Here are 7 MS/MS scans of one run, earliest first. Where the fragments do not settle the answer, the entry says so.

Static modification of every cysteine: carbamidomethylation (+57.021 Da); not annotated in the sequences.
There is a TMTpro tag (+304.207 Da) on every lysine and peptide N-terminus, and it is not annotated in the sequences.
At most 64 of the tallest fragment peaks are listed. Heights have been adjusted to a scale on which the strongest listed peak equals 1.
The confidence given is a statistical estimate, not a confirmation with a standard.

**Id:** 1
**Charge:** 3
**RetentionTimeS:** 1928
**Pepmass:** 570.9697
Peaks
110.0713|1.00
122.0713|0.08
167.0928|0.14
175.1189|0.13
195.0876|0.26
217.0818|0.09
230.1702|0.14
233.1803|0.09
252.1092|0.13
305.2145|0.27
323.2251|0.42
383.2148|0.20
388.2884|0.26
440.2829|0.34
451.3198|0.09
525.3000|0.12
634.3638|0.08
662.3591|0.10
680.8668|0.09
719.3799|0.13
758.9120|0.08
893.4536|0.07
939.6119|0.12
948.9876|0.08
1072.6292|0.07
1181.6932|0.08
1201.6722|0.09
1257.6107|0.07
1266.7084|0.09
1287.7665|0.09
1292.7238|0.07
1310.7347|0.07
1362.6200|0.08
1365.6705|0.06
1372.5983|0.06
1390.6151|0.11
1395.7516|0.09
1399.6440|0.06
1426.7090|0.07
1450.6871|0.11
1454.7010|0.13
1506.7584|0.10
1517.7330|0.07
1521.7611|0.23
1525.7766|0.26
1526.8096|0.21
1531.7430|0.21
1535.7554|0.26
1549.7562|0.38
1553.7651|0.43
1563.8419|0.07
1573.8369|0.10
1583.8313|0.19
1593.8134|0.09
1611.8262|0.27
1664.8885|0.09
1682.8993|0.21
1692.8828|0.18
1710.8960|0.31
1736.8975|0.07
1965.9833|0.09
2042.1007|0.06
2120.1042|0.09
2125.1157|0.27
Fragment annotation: 451.3198 y1, 893.4536 y5, 525.3000 b2, 662.3591 b3, 719.3799 b4, 440.2829 a1, 634.3638 a3, 1710.8960 parent, 110.0713 H immonium, 305.2145 tag ion
Candidates, best first:
#1 YGHGVS(-h2o)EEDK - very low
#2 YGHGVSEE(-h2o)DK - very low
#3 YGHGVSE(-h2o)EDK - very low
#4 YGHGVSEED(-h2o)K - very low
The doubt is over which residue is modified.

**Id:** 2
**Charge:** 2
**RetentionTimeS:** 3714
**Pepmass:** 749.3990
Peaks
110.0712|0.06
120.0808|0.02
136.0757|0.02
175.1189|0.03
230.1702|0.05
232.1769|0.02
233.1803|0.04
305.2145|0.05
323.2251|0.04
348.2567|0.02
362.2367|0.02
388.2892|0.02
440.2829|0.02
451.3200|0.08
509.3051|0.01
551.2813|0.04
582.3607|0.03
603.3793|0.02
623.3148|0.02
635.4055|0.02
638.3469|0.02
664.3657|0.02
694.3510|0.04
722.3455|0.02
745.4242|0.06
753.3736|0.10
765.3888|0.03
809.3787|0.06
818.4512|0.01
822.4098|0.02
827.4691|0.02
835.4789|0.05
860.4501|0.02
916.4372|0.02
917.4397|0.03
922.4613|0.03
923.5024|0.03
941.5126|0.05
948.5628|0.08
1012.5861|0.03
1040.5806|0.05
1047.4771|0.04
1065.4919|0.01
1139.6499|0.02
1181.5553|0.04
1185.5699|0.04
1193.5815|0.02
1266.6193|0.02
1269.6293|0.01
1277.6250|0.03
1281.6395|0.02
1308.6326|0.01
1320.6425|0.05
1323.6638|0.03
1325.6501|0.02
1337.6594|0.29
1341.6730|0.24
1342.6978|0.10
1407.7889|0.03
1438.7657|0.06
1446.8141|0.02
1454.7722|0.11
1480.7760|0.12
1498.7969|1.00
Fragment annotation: 451.3200 y1, 582.3607 y2, 745.4242 y3, 860.4501 y4, 362.2367 b1, 509.3051 b2, 638.3469 b3, 753.3736 b4, 916.4372 b5, 1047.4771 b6, 120.0808 F immonium, 136.0757 Y immonium, 305.2145 tag ion
Candidates, best first:
#1 GFEDYMK - medium

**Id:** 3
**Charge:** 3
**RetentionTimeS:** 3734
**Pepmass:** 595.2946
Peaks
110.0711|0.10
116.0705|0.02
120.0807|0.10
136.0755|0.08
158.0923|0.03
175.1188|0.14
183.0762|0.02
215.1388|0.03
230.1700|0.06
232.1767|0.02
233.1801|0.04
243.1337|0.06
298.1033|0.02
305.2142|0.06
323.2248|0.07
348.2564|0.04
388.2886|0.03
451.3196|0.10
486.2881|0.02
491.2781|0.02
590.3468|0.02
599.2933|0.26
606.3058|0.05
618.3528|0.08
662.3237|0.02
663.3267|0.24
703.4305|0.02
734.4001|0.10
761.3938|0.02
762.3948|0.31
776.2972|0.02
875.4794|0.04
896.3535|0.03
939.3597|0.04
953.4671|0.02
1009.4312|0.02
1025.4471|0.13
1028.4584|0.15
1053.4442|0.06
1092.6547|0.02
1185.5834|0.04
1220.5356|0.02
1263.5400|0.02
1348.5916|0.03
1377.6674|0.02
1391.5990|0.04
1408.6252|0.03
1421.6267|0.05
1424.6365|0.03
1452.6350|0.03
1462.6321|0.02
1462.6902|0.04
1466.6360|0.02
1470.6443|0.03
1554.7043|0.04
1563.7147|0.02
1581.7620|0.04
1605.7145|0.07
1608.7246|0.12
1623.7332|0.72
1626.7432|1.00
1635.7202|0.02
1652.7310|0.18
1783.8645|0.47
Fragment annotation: 175.1188 y1, 599.2933 y5, 1408.6252 y14, 618.3528 b5, 1185.5834 b10, 1462.6902 b13, 158.0923 y1-NH3, 776.2972 y7-NH3, 939.3597 y8-NH3, 1263.5400 y12-NH3, 1391.5990 y14-NH3, 348.2564 a1, 1783.8645 parent, 120.0807 F immonium, 136.0755 Y immonium, 305.2142 tag ion
Candidates, best first:
#1 AGAGGPLYGDGYGFR and a sodium ion in place of a proton (+21.982 Da), position not fixed by the fragments - low

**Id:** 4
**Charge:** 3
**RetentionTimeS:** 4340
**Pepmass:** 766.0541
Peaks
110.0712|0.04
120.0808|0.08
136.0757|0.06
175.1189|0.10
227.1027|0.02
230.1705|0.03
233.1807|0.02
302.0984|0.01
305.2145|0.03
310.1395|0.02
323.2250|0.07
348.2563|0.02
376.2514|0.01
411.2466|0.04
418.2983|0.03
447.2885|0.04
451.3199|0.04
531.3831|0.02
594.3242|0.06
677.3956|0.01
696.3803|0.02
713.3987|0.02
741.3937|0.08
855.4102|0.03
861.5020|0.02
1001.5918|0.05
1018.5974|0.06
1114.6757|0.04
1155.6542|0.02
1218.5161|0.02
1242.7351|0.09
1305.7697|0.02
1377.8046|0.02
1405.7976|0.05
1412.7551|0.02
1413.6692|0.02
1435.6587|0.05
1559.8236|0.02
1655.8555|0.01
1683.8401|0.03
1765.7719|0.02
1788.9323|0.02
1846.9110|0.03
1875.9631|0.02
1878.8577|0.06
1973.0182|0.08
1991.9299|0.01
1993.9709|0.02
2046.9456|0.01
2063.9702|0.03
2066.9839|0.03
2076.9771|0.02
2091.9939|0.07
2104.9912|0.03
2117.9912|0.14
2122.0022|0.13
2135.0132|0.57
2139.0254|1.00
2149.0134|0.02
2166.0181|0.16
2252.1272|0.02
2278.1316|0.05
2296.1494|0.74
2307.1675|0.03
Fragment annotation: 175.1189 y1, 855.4102 y6, 1413.6692 y11, 1765.7719 y14, 1878.8577 y15, 418.2983 b1, 531.3831 b2, 1683.8401 b12, 1846.9110 b13, 1993.9709 b14, 1655.8555 a12, 2296.1494 parent, 120.0808 F immonium, 136.0757 Y immonium, 305.2145 tag ion
Candidates, best first:
#1 ILSNESLTQENQYFQR, carrying a sodium ion in place of a proton (+21.982 Da) at an undetermined site - low

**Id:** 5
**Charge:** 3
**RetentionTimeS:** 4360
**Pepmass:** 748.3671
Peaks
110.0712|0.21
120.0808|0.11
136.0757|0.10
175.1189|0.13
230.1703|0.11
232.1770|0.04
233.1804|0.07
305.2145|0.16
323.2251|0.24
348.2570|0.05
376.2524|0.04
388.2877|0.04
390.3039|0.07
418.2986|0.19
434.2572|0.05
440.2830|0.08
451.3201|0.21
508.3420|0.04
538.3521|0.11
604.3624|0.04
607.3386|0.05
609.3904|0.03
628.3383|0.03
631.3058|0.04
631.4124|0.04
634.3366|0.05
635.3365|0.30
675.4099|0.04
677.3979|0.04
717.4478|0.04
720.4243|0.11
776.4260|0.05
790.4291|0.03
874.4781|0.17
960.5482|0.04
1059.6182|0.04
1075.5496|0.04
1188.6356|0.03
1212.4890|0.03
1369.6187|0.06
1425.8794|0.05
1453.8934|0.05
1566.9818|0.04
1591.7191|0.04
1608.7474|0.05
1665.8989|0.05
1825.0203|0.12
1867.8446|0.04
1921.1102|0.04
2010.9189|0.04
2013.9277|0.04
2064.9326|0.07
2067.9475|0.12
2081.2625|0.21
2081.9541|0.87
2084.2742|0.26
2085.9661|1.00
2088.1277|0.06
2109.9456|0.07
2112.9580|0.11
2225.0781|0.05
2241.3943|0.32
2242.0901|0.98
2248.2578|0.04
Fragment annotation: nothing assigned
Candidates, best first: unidentified

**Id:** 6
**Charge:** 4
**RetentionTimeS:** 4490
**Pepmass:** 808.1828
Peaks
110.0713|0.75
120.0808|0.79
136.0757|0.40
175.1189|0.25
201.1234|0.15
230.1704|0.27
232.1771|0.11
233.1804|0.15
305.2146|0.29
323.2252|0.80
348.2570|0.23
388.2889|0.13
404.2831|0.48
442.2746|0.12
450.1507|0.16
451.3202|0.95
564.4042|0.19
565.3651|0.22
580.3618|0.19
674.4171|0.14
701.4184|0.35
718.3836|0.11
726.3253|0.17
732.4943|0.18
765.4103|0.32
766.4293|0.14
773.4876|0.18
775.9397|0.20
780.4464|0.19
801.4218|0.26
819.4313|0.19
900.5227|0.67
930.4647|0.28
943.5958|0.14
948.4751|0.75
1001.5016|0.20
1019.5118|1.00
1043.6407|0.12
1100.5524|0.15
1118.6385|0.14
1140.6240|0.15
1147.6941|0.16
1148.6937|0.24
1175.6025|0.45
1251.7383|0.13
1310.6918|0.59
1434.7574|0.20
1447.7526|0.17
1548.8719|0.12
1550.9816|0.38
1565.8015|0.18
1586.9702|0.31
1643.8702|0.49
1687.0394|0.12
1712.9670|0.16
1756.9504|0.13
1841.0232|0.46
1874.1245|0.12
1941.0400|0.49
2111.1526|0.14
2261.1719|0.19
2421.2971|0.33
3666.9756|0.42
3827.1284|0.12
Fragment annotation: 451.3202 y1, 1100.5524 y7, 1310.6918 y9, 1447.7526 y10, 1643.8702 y12, 1756.9504 y13, 1941.0400 y15, 2111.1526 y17, 442.2746 b1, 718.3836 b3, 819.4313 b4, 948.4751 b5, 1019.5118 b6, 1175.6025 b8, 801.4218 b4-H2O, 930.4647 b5-H2O, 1001.5016 b6-H2O, 201.1234 SI internal, 110.0713 H immonium, 120.0808 F immonium, 136.0757 Y immonium, 305.2146 tag ion
Candidates, best first:
#1 HEFTEAVGLPSIPVHPIGYDDAQK picked at isotope +1 - high
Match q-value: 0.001; Order not fixed by the main ion series: E2-F3, P10-S11, P13-V14, P16-I17, G18-Q23

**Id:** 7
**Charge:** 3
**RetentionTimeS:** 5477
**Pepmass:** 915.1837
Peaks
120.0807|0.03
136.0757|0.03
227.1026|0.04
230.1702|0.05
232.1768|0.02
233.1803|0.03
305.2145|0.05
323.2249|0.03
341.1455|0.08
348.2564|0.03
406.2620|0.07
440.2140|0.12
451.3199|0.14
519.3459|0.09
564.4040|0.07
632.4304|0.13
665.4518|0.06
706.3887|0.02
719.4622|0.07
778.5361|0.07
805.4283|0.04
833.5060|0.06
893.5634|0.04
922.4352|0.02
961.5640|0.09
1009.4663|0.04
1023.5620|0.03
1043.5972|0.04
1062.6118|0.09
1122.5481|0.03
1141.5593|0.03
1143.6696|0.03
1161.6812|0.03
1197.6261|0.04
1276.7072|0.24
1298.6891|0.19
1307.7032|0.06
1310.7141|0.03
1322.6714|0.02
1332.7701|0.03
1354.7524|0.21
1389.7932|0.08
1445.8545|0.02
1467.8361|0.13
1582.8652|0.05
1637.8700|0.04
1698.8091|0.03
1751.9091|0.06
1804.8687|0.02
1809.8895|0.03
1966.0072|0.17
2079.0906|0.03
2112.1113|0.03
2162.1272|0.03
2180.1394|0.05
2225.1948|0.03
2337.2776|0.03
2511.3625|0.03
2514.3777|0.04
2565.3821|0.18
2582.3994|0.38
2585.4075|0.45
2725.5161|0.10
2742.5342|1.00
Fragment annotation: 451.3199 y1, 564.4040 y2, 665.4518 y3, 778.5361 y4, 893.5634 y5, 1332.7701 y9, 1445.8545 y10, 1582.8652 y11, 2112.1113 y16, 2225.1948 y17, 406.2620 b1, 519.3459 b2, 632.4304 b3, 719.4622 b4, 833.5060 b5, 961.5640 b6, 1062.6118 b7, 1161.6812 b8, 1298.6891 b9, 1637.8700 b12, 1751.9091 b13, 1966.0072 b15, 2079.0906 b16, 2180.1394 b17, 1143.6696 b8-H2O, 2162.1272 b17-H2O, 341.1455 PEN internal, 440.2140 PENV internal, 305.2145 tag ion
Candidates, best first:
#1 TILSNQTVDIPENVDITLK plus a sodium ion in place of a proton (+21.982 Da), site not determined - fairly high

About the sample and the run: Source organism: Rattus norvegicus. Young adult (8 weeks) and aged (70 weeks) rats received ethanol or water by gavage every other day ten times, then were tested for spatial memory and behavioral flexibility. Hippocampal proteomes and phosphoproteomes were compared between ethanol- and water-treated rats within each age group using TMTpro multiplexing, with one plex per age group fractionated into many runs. Recorded for this sample: material: hippocampus; time: aged (70 weeks old at start); tmt mix: ethanol gavage and water gavage rats; fraction: 2. Protease used: trypsin. What were the spectra measured on? Q Exactive HF.